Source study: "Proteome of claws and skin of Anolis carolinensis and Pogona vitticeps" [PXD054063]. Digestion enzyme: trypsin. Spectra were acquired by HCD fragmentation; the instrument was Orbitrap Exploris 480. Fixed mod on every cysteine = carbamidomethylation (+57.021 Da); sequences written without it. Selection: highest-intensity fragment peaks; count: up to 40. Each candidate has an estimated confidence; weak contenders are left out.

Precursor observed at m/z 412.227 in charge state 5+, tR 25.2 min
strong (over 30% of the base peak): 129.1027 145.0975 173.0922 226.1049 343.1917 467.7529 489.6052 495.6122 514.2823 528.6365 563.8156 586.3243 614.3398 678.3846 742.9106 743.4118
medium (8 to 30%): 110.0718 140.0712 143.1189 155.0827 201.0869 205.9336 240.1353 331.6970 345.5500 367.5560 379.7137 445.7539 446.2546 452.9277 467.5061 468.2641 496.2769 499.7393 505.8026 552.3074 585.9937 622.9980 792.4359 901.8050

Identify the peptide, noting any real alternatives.
  TAETAVEKTVHVEHPRPR | 99%

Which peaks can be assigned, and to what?
331.70 (y_5^2), 445.75 (y_7^2), 514.28 (y_8^2), 343.19 (y_8^3), 563.82 (y_9^2), 614.34 (y_10^2), 678.38 (y_11^2), 742.91 (y_12^2), 495.61 (y_12^3), 792.44 (y_13^2), 528.64 (y_13^3), 552.31 (y_14^3), 585.99 (y_15^3), 173.09 (b_2), 155.08 (b_2-18), 145.10 (a_2), 201.09 (internal-AE), 110.07 (immonium H), 586.32 (y_15^3 isotope), 743.41 (y_12^2 isotope)